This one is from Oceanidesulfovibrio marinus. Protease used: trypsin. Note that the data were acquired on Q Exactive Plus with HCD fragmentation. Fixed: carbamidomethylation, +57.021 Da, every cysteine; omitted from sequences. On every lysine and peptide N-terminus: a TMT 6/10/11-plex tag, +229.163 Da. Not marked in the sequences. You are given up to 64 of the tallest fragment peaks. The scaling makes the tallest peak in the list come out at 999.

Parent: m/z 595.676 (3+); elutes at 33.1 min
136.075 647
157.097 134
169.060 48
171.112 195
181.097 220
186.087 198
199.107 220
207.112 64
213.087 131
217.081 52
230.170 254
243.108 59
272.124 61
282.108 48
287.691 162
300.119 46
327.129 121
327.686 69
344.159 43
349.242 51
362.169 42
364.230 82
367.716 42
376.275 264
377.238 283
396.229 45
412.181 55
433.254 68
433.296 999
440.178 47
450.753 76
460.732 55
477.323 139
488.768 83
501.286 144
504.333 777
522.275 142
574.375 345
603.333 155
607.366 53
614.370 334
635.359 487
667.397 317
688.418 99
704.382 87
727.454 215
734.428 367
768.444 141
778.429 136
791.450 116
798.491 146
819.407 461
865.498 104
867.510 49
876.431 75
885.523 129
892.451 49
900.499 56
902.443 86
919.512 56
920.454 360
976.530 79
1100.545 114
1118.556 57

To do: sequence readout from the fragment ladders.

The 3+ precursor ion, m/z 595.676, has neutral mass 1784.006 Da.

y series (read from the C-terminus; start 19.018, water plus a proton):
y1 376.275: +357.257 = K(+229.16)
y2 477.323: +101.048 = T
y3 574.375: +97.052 = P
y4 688.418: +114.043 = N
y6 900.499: +212.081 = a gap, perhaps D + P
Intact peptide (MH+) less the final y ion: 884.51 = residues left unassigned

b ladder, read from the N-terminal end, beginning with a proton (1.007):
b? 501.286: +500.279 = a gap, perhaps D + R, after taking off the terminal +229.16
b? 614.370: +113.084 = L/I
b? 727.454: +113.084 = L/I
b? 798.491: +71.037 = A
b? 885.523: +87.032 = S

These singly charged ions give only part of the sequence: <gap 500.279>LLAS<gap 212.081>NPTK. L is written for L/I.

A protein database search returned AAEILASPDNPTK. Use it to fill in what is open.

500.279 Da is [+229.1629]-AAE, whose residues add up to 500.280.
212.081 Da is PD, whose residues add up to 212.080.
Peptide mass: 1784.009 Da (calculated).

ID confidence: almost certain
Fragment ions: [(376.275, "y1"), (477.323, "y2"), (574.375, "y3"), (287.691, "y3(2+)"), (688.418, "y4"), (900.499, "y6"), (450.753, "y6(2+)"), (501.286, "b3"), (614.370, "b4"), (727.454, "b5"), (798.491, "b6"), (885.523, "b7"), (867.510, "b7-H2O"), (230.170, "cleaved tag")]
Apparently also in the isolation window: FPETDTPTYAGK (3+), giving y2 433.296, y3 504.333, b3 603.333, y4 667.397, b4 704.382, y5 768.444, b5 819.407, y6 865.498, b6 920.454, b8 1118.556